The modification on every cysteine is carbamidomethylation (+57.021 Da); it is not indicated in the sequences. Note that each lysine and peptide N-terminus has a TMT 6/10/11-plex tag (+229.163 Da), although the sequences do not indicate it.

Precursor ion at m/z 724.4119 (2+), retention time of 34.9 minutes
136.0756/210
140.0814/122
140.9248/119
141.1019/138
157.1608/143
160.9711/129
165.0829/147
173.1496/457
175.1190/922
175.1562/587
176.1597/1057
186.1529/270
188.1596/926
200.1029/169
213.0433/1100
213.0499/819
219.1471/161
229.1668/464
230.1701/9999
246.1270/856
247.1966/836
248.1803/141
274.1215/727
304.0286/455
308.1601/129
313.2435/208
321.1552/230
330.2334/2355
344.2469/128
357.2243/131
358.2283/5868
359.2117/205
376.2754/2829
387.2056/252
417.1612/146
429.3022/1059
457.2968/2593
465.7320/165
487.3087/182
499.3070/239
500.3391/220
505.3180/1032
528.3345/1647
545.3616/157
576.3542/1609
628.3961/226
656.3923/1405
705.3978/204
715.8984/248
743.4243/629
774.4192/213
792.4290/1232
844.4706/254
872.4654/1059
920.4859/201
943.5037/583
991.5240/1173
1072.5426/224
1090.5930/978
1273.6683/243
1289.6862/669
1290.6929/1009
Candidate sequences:
#1 QVAQSEAEK (prob. 99%)
PTMs: only the fixed ones
Molecular formula: C56[13C]8H108N14[15N]2O21
Calculated mass: 1446.8084 Da
Error: +0.6 ppm
Matched intensity: 72%
Protein match: Zinc finger CCCH domain-containing protein 15 (Zc3h15, Q3TIV5)
Organism: Mus musculus
Measured neutral mass: 1446.809 Da
Residues whose order the peaks leave open: none
Explained peaks:
intact tag 230.1701
b(1) 358.2283
y(1) 376.2754
b(2) 457.2968
a(1) 330.2334
b(3) 528.3345
y(3) 576.3542
b(4) 656.3923
y(5) 792.4290
y(7) 991.5240
a(2) 429.3022
b(6) 872.4654
y(2) 505.3180
y(8) 1090.5930
b(5) 743.4243
b(7) 943.5037
a(6) 844.4706
parent-NH3²⁺ 715.8984
a(4) 628.3961
b(8) 1072.5426
a(3) 500.3391
y(5)-H2O 774.4192
y(4) 705.3978
y(6) 920.4859
y(2)-H2O 487.3087
internal AQ 200.1029
internal SEAE 417.1612

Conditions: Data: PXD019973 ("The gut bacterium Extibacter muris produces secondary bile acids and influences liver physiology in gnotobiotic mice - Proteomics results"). The sample was prepared from Mus musculus. Experimental condition: material: liver. Protease used: trypsin. Instrument: Q Exactive HF.